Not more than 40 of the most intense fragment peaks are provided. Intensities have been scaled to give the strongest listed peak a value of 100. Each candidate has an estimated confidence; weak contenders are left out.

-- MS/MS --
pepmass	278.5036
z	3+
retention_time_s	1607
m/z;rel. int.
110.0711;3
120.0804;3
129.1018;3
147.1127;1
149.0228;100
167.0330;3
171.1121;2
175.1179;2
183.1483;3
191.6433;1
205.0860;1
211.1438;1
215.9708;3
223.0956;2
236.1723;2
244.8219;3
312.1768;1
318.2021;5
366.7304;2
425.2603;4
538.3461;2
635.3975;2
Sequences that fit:
1) TPPIIHR: secure
Mods: none
Chemical formula: C38H64N12O9
Calculated monoisotopic mass: 832.4919 Da
Backbone bonds with an ion: 6 of 6
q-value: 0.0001
Observed mass: 832.489 Da
Residues whose order the peaks leave open: none
Peak assignments:
| m/z | ion |
|---|---|
| 318.20 | y5 2+ |
| 425.26 | y3 |
| 244.82 | y6 3+ |
| 110.07 | immonium H |
| 175.12 | y1 |
| 635.40 | y5 |
| 366.73 | y6 2+ |
| 538.35 | y4 |
| 171.11 | a2 |
| 312.18 | y2 |

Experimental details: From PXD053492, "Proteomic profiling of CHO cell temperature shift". Organism: Cricetulus griseus. The sample: strain: CHO-K1 (monoclonal antibody producing); material: cells; medium: SFM-II; treatment: temperature shift to 31 °C. The digesting enzyme was trypsin. Which instrument and fragmentation? Orbitrap Eclipse and HCD.